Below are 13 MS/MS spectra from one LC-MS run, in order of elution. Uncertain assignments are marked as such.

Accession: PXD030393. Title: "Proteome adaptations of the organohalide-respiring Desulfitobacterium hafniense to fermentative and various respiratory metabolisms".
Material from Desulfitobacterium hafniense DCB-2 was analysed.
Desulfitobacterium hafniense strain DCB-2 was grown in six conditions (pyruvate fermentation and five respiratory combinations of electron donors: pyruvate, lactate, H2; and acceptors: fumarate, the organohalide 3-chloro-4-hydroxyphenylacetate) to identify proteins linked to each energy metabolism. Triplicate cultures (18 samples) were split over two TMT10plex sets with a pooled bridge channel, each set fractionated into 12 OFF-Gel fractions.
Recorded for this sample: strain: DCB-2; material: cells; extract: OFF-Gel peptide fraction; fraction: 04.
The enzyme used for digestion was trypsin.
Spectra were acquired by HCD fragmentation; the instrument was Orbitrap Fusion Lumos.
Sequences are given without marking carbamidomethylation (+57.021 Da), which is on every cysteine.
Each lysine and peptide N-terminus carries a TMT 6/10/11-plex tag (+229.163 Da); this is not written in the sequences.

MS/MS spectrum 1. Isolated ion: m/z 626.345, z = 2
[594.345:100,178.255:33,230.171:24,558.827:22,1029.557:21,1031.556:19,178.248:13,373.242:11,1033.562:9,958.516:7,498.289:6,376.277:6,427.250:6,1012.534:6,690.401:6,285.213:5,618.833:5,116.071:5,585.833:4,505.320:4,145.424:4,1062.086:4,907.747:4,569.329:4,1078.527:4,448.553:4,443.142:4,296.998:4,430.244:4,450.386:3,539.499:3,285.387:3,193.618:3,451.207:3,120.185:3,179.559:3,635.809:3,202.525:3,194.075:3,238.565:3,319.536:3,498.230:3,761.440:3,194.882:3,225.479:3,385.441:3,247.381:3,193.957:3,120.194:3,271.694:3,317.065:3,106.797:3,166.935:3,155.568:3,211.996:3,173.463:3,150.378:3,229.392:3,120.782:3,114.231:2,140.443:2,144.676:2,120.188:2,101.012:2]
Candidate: M(ox)NAANEK (confidence 0.65) or anything else (confidence 0.35)
Identified fragments:
m/z 230.171: cleaved tag
m/z 376.277: y1
m/z 427.250: b2-CH4SO
m/z 498.289: b3-CH4SO
m/z 505.320: y2
m/z 569.329: b4-CH4SO
m/z 594.345: parent-CH4SO 2+
m/z 690.401: y4
m/z 761.440: y5

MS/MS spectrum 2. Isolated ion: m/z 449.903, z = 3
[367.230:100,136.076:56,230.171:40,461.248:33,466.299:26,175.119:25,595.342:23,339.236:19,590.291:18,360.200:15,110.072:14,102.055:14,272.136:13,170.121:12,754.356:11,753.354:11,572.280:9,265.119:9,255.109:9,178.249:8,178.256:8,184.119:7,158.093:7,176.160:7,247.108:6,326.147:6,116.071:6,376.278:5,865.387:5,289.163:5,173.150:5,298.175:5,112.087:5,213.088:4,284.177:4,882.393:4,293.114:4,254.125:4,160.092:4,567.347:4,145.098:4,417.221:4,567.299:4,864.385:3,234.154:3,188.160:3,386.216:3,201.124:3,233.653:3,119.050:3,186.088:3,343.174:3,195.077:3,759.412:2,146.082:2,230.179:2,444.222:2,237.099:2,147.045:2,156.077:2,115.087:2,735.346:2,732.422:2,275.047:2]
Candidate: unknown

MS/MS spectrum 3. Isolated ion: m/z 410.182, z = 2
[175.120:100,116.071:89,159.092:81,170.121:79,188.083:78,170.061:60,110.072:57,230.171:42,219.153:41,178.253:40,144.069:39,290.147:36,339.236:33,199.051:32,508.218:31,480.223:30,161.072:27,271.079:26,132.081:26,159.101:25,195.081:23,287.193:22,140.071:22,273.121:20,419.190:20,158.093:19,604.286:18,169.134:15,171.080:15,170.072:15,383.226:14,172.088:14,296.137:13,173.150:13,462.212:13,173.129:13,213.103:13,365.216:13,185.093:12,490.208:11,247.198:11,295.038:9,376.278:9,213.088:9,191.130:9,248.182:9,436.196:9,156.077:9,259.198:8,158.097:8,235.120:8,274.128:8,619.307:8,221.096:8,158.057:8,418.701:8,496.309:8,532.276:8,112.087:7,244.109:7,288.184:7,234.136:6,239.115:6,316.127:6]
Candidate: not identified

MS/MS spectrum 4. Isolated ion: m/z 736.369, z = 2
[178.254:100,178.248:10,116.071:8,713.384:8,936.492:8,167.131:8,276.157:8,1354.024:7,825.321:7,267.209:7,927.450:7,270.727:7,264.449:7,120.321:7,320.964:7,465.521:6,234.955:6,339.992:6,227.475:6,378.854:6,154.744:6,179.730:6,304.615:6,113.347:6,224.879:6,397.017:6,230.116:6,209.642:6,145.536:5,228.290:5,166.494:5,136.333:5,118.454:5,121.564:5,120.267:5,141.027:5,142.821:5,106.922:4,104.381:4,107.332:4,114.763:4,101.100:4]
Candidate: no reliable match

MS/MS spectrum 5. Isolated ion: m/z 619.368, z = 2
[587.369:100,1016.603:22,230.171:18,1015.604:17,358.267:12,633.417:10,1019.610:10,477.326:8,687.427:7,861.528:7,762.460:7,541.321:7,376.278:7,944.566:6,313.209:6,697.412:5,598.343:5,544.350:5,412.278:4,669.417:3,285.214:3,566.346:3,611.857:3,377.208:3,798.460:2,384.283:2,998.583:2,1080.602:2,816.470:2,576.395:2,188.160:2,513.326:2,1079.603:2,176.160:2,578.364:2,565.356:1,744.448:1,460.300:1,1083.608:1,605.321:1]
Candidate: M(ox)GDLISK (confidence 0.25) or anything else (confidence 0.75)
Identified fragments:
m/z 230.171: cleaved tag
m/z 358.267: y1-H2O
m/z 376.278: y1
m/z 377.208: b1
m/z 576.395: y3
m/z 587.369: parent-CH4SO 2+
m/z 598.343: b4-CH4SO
m/z 798.460: b6-CH4SO
m/z 861.528: y6

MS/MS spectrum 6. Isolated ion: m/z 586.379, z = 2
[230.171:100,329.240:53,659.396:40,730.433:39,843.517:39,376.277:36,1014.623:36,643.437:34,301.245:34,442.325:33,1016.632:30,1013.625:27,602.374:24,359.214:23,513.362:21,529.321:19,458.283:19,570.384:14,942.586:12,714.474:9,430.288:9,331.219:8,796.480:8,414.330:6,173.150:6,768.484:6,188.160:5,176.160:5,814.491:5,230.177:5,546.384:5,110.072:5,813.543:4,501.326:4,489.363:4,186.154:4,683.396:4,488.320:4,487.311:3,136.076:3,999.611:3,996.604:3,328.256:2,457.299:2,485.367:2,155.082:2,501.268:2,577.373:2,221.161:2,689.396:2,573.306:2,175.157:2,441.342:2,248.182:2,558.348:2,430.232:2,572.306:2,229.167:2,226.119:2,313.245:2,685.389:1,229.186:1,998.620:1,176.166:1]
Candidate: EVAPGIK (confidence 0.85) or anything else (confidence 0.15)
PTMs: only the fixed ones
Identified fragments:
m/z 226.119: int APG
m/z 230.171: cleaved tag
m/z 331.219: a1
m/z 359.214: b1
m/z 376.277: y1
m/z 430.288: a2
m/z 458.283: b2
m/z 489.363: y2
m/z 501.326: a3
m/z 529.321: b3
m/z 546.384: y3
m/z 577.373: parent-H2O 2+
m/z 643.437: y4
m/z 683.396: b5
m/z 714.474: y5
m/z 768.484: a6
m/z 796.480: b6
m/z 813.543: y6

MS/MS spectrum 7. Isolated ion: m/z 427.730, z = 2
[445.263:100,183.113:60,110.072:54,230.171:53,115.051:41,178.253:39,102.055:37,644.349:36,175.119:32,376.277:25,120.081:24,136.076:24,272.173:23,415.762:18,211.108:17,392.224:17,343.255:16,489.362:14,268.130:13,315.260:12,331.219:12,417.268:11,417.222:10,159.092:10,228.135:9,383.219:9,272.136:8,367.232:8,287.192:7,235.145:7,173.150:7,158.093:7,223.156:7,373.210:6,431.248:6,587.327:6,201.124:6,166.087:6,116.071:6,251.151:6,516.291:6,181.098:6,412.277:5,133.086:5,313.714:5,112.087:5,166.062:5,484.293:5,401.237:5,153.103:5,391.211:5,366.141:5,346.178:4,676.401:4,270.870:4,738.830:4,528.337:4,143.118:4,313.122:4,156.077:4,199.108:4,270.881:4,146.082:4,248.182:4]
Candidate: no confident match

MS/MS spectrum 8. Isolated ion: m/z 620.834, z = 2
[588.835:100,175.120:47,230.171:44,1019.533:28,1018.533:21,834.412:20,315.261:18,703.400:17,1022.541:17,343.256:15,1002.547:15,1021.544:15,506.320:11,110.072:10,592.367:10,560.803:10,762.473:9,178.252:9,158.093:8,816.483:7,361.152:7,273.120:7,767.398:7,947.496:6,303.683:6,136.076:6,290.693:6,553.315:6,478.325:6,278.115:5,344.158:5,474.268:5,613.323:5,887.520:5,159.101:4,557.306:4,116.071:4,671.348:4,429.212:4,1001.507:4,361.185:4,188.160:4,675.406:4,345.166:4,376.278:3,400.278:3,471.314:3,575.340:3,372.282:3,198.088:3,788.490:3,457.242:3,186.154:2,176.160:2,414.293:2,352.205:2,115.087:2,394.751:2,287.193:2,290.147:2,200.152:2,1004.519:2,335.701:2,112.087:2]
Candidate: IYNM(ox)IADR (confidence 0.90)
PTMs: oxidation on M4
Identified fragments:
m/z 112.087: imm. R-NH3
m/z 136.076: imm. Y
m/z 158.093: y1-NH3
m/z 175.120: y1
m/z 230.171: cleaved tag
m/z 273.120: y2-NH3
m/z 290.147: y2
m/z 315.261: a1
m/z 343.256: b1
m/z 344.158: y3-NH3
m/z 361.185: y3
m/z 457.242: y4-NH3
m/z 474.268: y4
m/z 478.325: a2
m/z 506.320: b2
m/z 557.306: y5-CH4SO
m/z 588.835: parent-CH4SO 2+
m/z 592.367: a3
m/z 671.348: y6-CH4SO
m/z 703.400: b4-CH4SO
m/z 767.398: b4
m/z 816.483: b5-CH4SO
m/z 834.412: y7-CH4SO
m/z 887.520: b6-CH4SO
m/z 1002.547: b7-CH4SO

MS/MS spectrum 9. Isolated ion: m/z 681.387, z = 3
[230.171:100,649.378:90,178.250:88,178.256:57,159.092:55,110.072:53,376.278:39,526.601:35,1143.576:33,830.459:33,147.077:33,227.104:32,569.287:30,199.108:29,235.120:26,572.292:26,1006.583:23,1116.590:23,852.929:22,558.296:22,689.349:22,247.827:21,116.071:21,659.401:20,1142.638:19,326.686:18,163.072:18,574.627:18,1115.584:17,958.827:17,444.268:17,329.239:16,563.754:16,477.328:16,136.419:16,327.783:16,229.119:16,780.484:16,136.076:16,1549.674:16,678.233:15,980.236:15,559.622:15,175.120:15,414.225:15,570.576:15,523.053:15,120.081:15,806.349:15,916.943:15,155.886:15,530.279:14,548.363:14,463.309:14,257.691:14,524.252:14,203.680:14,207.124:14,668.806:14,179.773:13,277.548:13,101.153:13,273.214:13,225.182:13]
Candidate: unassigned

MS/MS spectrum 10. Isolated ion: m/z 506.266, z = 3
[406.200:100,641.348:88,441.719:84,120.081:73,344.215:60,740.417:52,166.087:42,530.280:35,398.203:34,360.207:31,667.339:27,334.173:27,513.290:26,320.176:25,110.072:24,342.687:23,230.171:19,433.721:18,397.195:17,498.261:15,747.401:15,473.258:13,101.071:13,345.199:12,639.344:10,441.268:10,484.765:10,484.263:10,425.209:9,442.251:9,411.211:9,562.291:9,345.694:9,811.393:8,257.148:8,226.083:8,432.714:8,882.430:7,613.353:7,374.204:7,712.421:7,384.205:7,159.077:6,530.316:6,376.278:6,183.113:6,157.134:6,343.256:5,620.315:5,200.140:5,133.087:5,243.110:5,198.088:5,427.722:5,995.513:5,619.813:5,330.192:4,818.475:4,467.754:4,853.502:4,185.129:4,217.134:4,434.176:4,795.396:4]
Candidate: none found

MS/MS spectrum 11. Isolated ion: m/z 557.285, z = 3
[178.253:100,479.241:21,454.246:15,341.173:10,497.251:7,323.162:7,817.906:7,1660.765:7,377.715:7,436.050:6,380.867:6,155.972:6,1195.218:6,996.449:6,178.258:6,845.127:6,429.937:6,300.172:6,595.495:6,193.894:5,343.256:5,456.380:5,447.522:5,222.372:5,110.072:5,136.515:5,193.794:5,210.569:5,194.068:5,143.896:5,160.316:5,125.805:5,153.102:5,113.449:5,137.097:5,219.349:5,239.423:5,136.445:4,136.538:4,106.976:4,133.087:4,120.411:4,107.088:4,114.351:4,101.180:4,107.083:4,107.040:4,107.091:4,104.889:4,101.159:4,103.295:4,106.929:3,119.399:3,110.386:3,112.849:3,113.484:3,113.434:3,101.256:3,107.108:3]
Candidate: unknown

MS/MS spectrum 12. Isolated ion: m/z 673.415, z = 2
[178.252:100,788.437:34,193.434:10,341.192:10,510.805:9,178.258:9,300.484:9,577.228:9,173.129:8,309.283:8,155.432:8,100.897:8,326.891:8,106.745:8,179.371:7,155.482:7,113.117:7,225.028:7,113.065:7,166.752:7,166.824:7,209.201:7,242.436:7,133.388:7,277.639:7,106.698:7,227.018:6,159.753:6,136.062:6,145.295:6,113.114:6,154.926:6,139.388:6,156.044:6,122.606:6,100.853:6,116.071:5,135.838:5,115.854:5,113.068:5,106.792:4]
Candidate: not identified

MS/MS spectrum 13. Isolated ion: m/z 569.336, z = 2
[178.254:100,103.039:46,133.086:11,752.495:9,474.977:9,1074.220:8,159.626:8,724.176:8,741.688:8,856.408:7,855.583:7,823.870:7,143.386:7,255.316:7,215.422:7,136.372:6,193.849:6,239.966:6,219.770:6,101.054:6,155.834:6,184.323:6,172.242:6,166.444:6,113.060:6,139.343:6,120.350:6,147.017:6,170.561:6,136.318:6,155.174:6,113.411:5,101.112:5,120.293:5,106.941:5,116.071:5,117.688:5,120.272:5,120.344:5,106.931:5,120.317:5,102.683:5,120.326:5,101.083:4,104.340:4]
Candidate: no peptide assigned